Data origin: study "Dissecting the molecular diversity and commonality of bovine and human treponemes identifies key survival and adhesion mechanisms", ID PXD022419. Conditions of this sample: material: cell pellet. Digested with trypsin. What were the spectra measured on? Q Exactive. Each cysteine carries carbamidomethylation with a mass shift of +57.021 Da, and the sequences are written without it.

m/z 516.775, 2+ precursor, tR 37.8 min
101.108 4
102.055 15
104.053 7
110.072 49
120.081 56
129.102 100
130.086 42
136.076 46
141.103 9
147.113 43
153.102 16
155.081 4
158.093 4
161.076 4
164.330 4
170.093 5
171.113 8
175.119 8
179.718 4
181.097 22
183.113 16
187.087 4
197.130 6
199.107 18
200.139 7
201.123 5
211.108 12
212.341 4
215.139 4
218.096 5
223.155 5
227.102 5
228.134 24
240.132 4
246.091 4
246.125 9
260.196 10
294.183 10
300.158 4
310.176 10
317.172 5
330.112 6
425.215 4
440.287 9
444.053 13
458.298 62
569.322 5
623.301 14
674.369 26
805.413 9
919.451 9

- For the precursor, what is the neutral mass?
  From (m/z − 1.00728) × 2 we get 1031.535 Da.

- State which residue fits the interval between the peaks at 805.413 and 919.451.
  Measured gap 114.038 versus residue mass 114.043: a match to asparagine (N).

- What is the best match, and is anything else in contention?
  1) INMSEPTLK (very high)

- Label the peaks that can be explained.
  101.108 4 imm K
102.055 15 imm E
104.053 7 imm M
110.072 49 ?
120.081 56 ?
129.102 100 y1-H2O
130.086 42 y1-NH3
136.076 46 ?
141.103 9 ?
147.113 43 y1
153.102 16 ?
155.081 4 ?
158.093 4 ?
161.076 4 ?
164.330 4 ?
170.093 5 ?
171.113 8 ?
175.119 8 ?
179.718 4 ?
181.097 22 ?
183.113 16 ?
187.087 4 ?
197.130 6 ?
199.107 18 ?
200.139 7 a2
201.123 5 ?
211.108 12 b2-NH3
212.341 4 ?
215.139 4 ?
218.096 5 ?
223.155 5 ?
227.102 5 ?
228.134 24 b2
240.132 4 ?
246.091 4 ?
246.125 9 ?
260.196 10 y2
294.183 10 ?
300.158 4 ?
310.176 10 ?
317.172 5 ?
330.112 6 ?
425.215 4 ?
440.287 9 y4-H2O
444.053 13 ?
458.298 62 y4
569.322 5 y5-H2O
623.301 14 ?
674.369 26 y6
805.413 9 y7
919.451 9 y8